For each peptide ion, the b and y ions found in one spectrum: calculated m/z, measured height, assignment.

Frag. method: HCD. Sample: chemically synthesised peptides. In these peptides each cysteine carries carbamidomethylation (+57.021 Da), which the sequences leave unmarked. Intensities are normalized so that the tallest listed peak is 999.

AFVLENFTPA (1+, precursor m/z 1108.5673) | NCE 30
318.181=999 [b3]
219.113=490 [b2]
821.419=320 [b7]
187.108=280 [y2]
288.155=180 [y3]
431.265=180 [b4]
674.351=170 [b6]
922.467=140 [b8]
560.308=130 [b5]

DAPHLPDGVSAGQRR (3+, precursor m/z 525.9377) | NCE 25
521.773=999 [y10 2+]
578.315=461 [y11 2+]
646.845=308 [y12 2+]
415.733=230 [y8 2+]
695.371=230 [y13 2+]
534.267=154 [b5]
421.183=77 [b4]

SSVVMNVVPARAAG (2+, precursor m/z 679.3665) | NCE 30
542.305=999 [y6]
641.373=719 [y7]
854.484=549 [y9]
985.525=549 [y10]
274.140=290 [b3]
740.441=270 [y8]
373.208=260 [b4]
1084.593=140 [y11]
717.360=110 [b7]
147.076=90 [y2]
175.071=60 [b2]
618.292=60 [b6]
374.215=50 [y4]
504.249=50 [b5]
816.428=30 [b8]
445.252=20 [y5]
606.332=20 [b12 2+]

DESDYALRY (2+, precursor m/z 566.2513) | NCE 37
522.303=999 [y4]
685.367=949 [y5]
887.426=879 [y7]
245.077=859 [b2]
451.266=370 [y3]
800.394=350 [y6]
338.182=290 [y2]
182.081=70 [y1]
332.109=70 [b3]
447.136=50 [b4]
343.187=20 [y5 2+]

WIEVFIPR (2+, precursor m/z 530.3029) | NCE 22
760.435=999 [y6]
272.172=679 [y2]
300.171=330 [b2]
532.324=260 [y4]
631.393=210 [y5]
429.213=140 [b3]
873.519=100 [y7]
385.256=60 [y3]
528.282=60 [b4]
675.350=20 [b5]
788.434=20 [b6]
437.263=10 [y7 2+]